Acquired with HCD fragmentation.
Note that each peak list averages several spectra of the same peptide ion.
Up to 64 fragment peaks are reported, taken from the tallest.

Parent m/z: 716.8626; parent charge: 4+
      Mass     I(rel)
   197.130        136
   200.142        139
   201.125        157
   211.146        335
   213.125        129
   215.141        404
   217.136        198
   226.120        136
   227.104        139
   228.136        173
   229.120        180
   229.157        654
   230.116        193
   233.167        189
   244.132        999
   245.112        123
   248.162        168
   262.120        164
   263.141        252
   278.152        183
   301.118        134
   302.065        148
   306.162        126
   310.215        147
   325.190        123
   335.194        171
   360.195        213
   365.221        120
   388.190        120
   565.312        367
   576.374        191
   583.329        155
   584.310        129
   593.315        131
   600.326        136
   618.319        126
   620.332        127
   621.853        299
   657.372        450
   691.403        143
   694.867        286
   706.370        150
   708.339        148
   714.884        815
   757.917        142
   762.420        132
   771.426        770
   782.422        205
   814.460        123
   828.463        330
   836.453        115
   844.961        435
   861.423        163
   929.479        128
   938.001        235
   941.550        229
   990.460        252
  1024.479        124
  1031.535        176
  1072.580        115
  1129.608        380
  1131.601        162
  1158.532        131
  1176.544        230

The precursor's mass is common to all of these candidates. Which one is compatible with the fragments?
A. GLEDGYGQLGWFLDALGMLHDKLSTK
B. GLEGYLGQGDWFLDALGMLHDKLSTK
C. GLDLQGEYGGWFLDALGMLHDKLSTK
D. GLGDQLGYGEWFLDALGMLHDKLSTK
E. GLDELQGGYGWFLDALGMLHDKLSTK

GLGDQLGYGEWFLDALGMLHDKLSTK, option D. Match counts for b and y ions: 17 for A, 18 for B, 18 for C, 20 for D and 17 for E.

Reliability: 99%
Assignments: 244.132 (DK internal), 714.884 (y13^2), 771.426 (y14^2), 657.372 (y12^2), 844.961 (y15^2), 1129.608 (y10), 565.312 (y10^2), 828.463 (y7), 621.853 (y11^2), 990.460 (b10), 938.001 (y16^2), 1176.544 (b11), 941.550 (y8), 576.374 (y5), 229.120 (LD internal), 228.136 (b3), 335.194 (y3), 248.162 (y2), 861.423 (b9), 201.125 (LS internal), 706.370 (y13-17^2), 691.403 (y6), 200.142 (a3), 301.118 (GDQ internal), 762.420 (y14-18^2), 1158.532 (b11-18), 584.310 (b6), 929.479 (y16-17^2), 1072.580 (y9), 836.453 (y15-17^2)